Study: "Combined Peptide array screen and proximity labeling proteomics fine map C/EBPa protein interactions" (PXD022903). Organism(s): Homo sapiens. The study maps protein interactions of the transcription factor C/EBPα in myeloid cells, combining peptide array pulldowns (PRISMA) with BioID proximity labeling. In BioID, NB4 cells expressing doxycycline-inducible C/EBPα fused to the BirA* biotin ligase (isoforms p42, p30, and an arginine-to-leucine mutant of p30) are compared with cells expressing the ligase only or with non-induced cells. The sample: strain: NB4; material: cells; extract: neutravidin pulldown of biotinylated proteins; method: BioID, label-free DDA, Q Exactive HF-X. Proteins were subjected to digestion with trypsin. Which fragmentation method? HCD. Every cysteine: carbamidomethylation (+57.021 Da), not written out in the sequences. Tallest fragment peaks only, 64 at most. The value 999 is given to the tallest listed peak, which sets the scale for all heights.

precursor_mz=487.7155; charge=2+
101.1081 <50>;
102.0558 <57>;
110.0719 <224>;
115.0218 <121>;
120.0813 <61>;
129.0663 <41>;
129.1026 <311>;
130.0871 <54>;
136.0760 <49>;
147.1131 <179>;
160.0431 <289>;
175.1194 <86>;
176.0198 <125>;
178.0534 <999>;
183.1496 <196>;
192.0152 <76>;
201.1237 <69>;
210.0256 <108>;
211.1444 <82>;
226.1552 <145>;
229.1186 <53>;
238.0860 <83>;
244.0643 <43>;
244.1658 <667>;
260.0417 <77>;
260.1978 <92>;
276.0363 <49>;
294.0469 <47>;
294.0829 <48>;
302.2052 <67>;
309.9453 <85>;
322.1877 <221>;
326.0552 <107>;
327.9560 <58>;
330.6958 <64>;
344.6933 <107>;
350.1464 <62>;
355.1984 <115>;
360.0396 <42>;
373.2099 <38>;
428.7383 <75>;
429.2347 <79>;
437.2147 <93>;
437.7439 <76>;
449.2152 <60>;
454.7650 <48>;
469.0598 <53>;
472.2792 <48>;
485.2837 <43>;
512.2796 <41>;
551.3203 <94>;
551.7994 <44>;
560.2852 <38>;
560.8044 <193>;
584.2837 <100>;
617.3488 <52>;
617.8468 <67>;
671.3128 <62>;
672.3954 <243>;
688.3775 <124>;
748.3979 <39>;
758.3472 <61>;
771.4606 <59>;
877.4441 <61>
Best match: ESSSFDFR 0.90
PTMs: none
Molecular formula: C42H59N11O16
Precursor error: +2.4 ppm
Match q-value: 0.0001
Protein: Tyrosine-protein phosphatase non-receptor type 22 (PTPN22, Q9Y2R2)
Position in protein: 350-357
Measured neutral mass: 973.416 Da
Residues the ladder does not order: E1-S2
Peak labels:
102.0558 → a1
120.0813 → imm F
175.1194 → y1
322.1877 → y2
437.2147 → y3
584.2837 → y4
671.3128 → y5
758.3472 → y6
Probably mixed in: KPLPDHVSIVEPK [z=3] - y1 147.1131, b2 226.1552, y2 244.1658, y3 373.2099, y4 472.2792, b5 551.3203, y6 672.3954, b6 688.3775, y7 771.4606